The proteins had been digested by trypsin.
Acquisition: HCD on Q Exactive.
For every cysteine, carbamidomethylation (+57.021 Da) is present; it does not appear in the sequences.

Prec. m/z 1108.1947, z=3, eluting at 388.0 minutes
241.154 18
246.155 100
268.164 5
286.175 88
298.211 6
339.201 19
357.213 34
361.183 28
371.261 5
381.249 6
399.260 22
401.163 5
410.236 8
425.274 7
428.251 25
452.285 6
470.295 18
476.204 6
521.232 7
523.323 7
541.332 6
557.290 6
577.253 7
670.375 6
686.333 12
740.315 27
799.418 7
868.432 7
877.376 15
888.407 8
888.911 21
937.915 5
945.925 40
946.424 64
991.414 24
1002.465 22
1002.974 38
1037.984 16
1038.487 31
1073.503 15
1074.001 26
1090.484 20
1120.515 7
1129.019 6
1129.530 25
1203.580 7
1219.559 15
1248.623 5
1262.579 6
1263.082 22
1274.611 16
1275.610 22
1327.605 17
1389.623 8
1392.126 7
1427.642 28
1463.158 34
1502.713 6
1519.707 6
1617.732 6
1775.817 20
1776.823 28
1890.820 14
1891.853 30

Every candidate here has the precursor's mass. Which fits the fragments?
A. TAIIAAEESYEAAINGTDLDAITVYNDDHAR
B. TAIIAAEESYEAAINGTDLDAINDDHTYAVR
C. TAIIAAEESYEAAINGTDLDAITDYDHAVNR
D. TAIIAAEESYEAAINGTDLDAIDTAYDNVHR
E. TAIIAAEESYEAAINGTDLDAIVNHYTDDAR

Candidate E. Matched ions (b and y): 16 for A, 15 for B, 15 for C, 15 for D and 22 for E.

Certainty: 99%
Fragment assignments: 246.155 (y2); 361.183 (y3); 476.204 (y4); 577.253 (y5); 740.315 (y6); 877.376 (y7); 991.414 (y8); 1090.484 (y9); 1203.580 (y10); 1274.611 (y11); 1389.623 (y12); 1502.713 (y13); 1617.732 (y14); 1775.817 (y16); 888.407 (y16++); 1262.579 (y23++); 286.175 (b3); 399.260 (b4); 470.295 (b5); 541.332 (b6); 670.375 (b7); 799.418 (b8); 1129.019 (y21-NH3++); 268.164 (b3-H2O); 381.249 (b4-H2O); 452.285 (b5-H2O); 523.323 (b6-H2O); 868.432 (b9-H2O); 371.261 (a4); 298.211 (int AII); 401.163 (int AAEE); 1275.610 (y11 M+1); 1776.823 (y16 M+1)